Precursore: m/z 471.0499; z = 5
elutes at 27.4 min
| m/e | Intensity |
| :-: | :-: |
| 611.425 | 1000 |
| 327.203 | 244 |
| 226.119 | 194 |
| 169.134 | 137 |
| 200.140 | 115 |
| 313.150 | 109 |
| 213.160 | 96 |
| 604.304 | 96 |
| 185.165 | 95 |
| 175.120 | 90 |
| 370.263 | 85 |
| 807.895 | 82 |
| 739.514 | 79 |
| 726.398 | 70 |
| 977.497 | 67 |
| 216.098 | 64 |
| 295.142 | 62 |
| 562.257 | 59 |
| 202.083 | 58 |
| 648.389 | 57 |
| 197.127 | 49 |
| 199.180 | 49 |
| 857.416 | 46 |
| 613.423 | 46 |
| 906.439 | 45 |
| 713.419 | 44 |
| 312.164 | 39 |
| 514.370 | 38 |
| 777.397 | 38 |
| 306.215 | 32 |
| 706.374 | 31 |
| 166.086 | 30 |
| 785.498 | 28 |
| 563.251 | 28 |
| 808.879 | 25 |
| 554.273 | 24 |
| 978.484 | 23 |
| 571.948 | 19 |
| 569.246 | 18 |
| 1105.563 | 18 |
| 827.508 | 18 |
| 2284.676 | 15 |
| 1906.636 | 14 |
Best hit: IVNITPVNEEHKAEASKEQSK, near certain, 99%
PTMs: none; Elemental formula: C100H167N29O36; Error: +0.1 ppm; Bonds covered: 10 of 20; Protein's organism: Plasmodium falciparum; Residues the ladder does not order: I1-V2, I4-T5, N8-H11, S16-K21
Matched peaks: a2 = 185.165, b2 = 213.160, b3 = 327.203, y15+++ = 571.948, y16+++ = 604.304, y6 = 706.374, y7 = 777.397, y14++ = 807.895, y15++ = 857.416, y8 = 906.439, y9 = 977.497, y10 = 1105.563

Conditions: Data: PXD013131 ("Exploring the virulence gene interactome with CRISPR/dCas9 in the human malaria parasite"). Source organism: Plasmodium falciparum 3D7. Sample conditions: strain: 3D7. The digestion used trypsin. The measurements used Q Exactive HF-X as the mass spectrometer and HCD for fragmentation.